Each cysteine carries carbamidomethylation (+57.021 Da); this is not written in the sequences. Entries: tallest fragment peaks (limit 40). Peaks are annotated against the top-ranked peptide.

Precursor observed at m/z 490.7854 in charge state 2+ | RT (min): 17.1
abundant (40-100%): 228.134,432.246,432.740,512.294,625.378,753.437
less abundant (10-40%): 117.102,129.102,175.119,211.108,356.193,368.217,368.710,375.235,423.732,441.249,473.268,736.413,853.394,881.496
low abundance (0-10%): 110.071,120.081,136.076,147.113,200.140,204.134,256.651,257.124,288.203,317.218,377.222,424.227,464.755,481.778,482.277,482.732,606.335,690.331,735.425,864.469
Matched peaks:
- 175.119: y1
- 288.203: y2
- 375.235: y3
- 512.294: y4
- 256.651: y4 2+
- 625.378: y5
- 753.437: y6
- 377.222: y6 2+
- 881.496: y7
- 441.249: y7 2+
- 228.134: b2
- 356.193: b3
- 606.335: b5
- 735.425: y6-H2O
- 736.413: y6-NH3
- 368.217: y6-H2O 2+
- 368.710: y6-NH3 2+
- 864.469: y7-NH3
- 432.246: y7-H2O 2+
- 432.740: y7-NH3 2+
- 211.108: b2-NH3
- 200.140: a2
- 481.778: precursor-H2O 2+
- 482.277: precursor-NH3 2+
- 257.124: int(QQ)
- 110.071: imm(H)
Top hit: VQQLHSLR [almost certain, 99%]
Modified residues: none; Elemental formula: C42H73N15O12; Calculated mass: 979.5563 Da; Matched intensity: 80%; Bond coverage: 7 of 7

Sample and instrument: Experimental condition: run type: standard. The peptide ions were fragmented by HCD. Sample: chemically synthesised peptides.